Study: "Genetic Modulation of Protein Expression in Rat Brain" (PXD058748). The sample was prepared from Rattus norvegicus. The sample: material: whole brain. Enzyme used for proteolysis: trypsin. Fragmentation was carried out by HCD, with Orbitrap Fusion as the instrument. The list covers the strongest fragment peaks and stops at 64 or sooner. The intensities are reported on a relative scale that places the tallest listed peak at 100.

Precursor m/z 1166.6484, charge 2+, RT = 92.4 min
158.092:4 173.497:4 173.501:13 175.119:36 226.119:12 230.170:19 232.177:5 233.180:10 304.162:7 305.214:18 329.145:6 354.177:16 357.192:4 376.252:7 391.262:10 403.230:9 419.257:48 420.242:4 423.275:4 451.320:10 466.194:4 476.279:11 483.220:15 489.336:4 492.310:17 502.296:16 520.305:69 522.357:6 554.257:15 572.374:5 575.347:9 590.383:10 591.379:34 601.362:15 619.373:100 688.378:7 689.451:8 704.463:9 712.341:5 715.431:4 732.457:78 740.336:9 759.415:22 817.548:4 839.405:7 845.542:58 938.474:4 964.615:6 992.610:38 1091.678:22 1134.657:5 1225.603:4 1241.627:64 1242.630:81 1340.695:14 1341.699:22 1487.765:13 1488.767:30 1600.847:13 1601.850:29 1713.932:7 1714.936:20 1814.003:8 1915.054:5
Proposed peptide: (+304.21)-NTVILFVPQQEAWVVER (secure, 99%)
PTMs: a TMTpro tag on the N-terminus | Molecular formula: C102[13C]7H171N25[15N]2O29 | Precursor mass error: -3.8 ppm | Explained intensity: 79% | Bond coverage: 13 of 16 | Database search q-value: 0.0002 | Protein match: Stomatin-like protein 2, mitochondrial (Stoml2, Q4FZT0) | Position in protein: 35-51 | Residues whose order the peaks leave open: P8-E11
Assigned peaks: 619.373 = b3+ | 1242.630 = y10+ isotope | 732.457 = b4+ | 520.305 = b2+ | 1241.627 = y10+ | 845.542 = b5+ | 419.257 = b1+ | 992.610 = b6+ | 175.119 = y1+ | 591.379 = a3+ | 1341.699 = y11+ isotope | 1091.678 = b7+ | 759.415 = y6+ | 305.214 = tag ion | 492.310 = a2+ | 354.177 = internal PQQ | 502.296 = y4+ | 554.257 = internal PQQEA | 483.220 = internal PQQE | 601.362 = b3-H2O+ | 1340.695 = y11+ | 1487.765 = y12+ | 1600.847 = y13+ | 226.119 = internal PQ | 391.262 = a1+ | 740.336 = internal PQQEAW | 403.230 = y3+ | 704.463 = a4+ | 1713.932 = y14+ | 688.378 = y5+ | 304.162 = y2+ | 329.145 = internal QEA | 964.615 = a6+ | 817.548 = a5+ | 357.192 = internal AWV | 715.431 = b4-NH3+ | 158.092 = y1-NH3+